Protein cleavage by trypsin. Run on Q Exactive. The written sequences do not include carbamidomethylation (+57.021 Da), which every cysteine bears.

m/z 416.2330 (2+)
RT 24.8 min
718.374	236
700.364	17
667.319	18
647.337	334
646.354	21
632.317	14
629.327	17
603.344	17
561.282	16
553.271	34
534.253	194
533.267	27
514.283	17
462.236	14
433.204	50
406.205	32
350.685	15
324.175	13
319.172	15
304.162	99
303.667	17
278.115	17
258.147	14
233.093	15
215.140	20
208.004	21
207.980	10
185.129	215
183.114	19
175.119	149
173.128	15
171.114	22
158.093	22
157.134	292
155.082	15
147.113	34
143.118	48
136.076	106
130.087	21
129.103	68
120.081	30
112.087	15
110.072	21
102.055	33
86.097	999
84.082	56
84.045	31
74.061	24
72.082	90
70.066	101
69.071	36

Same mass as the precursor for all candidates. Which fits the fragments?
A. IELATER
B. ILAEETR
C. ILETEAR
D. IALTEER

Option D.

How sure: firm, 99%
Assigned peaks: 74.061 (immonium T), 84.045 (immonium E-H2O), 86.097 (immonium L/I), 102.055 (immonium E), 112.087 (immonium R-NH3), 157.134 (a2), 158.093 (y1-NH3), 175.119 (y1), 185.129 (b2), 215.140 (int. LT), 304.162 (y2), 324.175 (y5^2), 350.685 (y6-H2O^2), 433.204 (y3), 534.253 (y4), 629.327 (y5-H2O), 647.337 (y5), 700.364 (y6-H2O), 718.374 (y6)
Apparently also in the isolation window: YNFSSGR, charge 2, m/z 415.69; its peaks: 278.115 (b2), 319.172 (y3), 406.205 (y4), 553.271 (y5), 667.319 (y6)